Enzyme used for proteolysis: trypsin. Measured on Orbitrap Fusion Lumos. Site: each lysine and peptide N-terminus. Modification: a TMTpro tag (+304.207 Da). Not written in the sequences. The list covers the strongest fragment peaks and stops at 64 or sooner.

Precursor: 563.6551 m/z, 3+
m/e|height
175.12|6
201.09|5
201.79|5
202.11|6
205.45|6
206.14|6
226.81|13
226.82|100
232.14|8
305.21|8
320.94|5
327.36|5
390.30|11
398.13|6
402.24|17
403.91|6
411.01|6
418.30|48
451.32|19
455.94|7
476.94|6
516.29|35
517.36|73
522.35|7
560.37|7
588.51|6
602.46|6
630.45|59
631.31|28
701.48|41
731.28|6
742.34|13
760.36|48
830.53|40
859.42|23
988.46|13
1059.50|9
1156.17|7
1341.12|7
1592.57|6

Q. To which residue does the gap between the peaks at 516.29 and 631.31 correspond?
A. Observed 115.02, residue mass 115.03, matched to aspartate (D).

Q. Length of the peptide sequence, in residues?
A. A total of 13 residues.

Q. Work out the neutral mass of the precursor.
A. From (m/z − 1.00728) × 3 we get 1687.943 Da.

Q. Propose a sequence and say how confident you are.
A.
  IVLAEVQ(+0.98)DNGIGR - 99%

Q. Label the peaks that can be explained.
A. 175.12 y1 | 201.09 AE internal | 232.14 y2 | 305.21 tag ion | 390.30 a1 | 402.24 y4 | 418.30 b1 | 516.29 y5 | 517.36 b2 | 630.45 b3 | 631.31 y6 | 701.48 b4 | 742.34 y7-H2O | 760.36 y7 | 830.53 b5 | 859.42 y8 | 988.46 y9 | 1059.50 y10

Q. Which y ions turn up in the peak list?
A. y1, y2, y4, y5, y6, y7, y8, y9 and y10.